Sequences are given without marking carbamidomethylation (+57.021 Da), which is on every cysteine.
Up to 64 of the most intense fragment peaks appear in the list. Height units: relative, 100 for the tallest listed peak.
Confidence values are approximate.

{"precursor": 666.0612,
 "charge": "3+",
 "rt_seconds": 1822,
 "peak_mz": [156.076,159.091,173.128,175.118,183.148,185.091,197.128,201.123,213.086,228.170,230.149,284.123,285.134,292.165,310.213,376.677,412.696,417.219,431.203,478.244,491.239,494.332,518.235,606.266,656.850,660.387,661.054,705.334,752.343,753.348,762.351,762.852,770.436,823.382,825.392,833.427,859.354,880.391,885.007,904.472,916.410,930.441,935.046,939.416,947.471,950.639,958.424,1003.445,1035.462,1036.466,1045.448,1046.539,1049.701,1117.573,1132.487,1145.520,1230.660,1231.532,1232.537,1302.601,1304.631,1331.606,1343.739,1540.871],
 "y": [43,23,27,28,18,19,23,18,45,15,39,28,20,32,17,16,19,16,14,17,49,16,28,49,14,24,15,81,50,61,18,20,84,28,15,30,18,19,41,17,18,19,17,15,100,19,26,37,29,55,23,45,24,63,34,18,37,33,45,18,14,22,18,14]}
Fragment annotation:
ion	m/z
y1	175.12
b2	228.17
int(PVL)	310.21
y7++	417.22
y4	491.24
int(PVLLA)	494.33
y5	606.27
precursor-NH3+++	660.39
y6	705.33
y14++	770.44
y7	833.43
y16++	885.01
y8-NH3	930.44
y8	947.47
b9	950.64
y9	1046.54
b10	1049.70
y10	1117.57
y11	1230.66
y12	1343.74
Interpretation: KVTKPVLLAVNKVDNAMR
Estimated confidence: high, 98%
Mods: none; Calculated monoisotopic mass: 1995.1663 Da; Precursor mass error: -2.3 ppm; Share of listed intensity explained: 41%; Bonds covered: 12 of 17; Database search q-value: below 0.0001; Species: Flavobacterium johnsoniae
Looks chimeric with: SLESYYQETGR/2 at m/z 666.80, with b2 201.12, y6 753.35, y7 916.41, y8 1003.45, y9 1132.49

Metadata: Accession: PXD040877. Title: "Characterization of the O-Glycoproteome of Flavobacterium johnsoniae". Source species: Flavobacterium johnsoniae UW101. Sample details: strain: UW101; extract: SDS-PAGE gel bands, trypsin digest. For digestion, trypsin was used. Source instrument: Orbitrap Fusion Lumos.